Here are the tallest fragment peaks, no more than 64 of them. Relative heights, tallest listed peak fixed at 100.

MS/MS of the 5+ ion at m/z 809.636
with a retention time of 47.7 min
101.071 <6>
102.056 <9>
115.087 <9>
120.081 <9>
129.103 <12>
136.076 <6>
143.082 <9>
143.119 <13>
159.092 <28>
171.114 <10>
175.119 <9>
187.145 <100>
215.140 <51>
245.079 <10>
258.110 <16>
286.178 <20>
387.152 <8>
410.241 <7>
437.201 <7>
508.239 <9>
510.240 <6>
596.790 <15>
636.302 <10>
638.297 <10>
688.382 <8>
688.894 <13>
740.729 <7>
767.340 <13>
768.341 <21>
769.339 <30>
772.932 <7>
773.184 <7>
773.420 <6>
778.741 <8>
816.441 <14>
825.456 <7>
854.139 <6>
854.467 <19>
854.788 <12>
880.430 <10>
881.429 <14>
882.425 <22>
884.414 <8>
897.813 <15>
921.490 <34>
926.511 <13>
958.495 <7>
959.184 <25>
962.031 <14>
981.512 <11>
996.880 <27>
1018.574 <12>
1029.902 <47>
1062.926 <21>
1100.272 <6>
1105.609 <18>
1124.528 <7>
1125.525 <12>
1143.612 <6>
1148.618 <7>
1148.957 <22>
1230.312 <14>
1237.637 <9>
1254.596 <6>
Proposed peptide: TLAADEEQVVLLAMLLDEKYQQSLHAMPPRPRPQR (0.90)
PTMs: none
Chemical formula: C177H291N51O53S2
Share of listed intensity explained: 55%
Bond coverage: 15 of 34
Protein: ATP-dependent RNA helicase, DEAD/DEAH box family (DVU_3088, Q726L8)
Order taken from the database: T1-L2, A4-E6, D17-K19, Y20-Q34
Fragment matches:
m/z 101.071: immonium Q
m/z 102.056: immonium E
m/z 115.087: AA-CO internal
m/z 136.076: immonium Y
m/z 143.082: AA internal
m/z 175.119: y1
m/z 187.145: a2
m/z 215.140: b2
m/z 245.079: DE internal
m/z 258.110: EQ internal
m/z 286.178: b3
m/z 387.152: EEQ internal
m/z 778.741: y19 3+
m/z 816.441: y20 3+
m/z 854.139: y21 3+
m/z 854.467: y21 3+ isotope
m/z 897.813: y22 3+
m/z 921.490: y23 3+
m/z 959.184: y24 3+
m/z 981.512: y16 2+
m/z 996.880: y25 3+
m/z 1029.902: y26 3+
m/z 1062.926: y27 3+
m/z 1105.609: y28 3+
m/z 1148.618: y29 3+
m/z 1148.957: y29 3+ isotope
Likely also present: GIASVGSAAVDNEEGWLMQAMMR/3 at m/z 808.38, with b2 171.114, y3 437.201, y4 508.239, y5 636.302, y6 767.340, y7 880.430

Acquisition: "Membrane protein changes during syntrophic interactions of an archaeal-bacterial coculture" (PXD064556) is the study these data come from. The study's record names Nitratidesulfovibrio vulgaris str. Hildenborough and Methanococcus maripaludis S2. Sample conditions: material: whole cells; medium: CCMA medium, anaerobic, 37 °C; time: stationary phase. Proteins were cut into peptides with trypsin. Data were collected with HCD fragmentation on Orbitrap Exploris 480.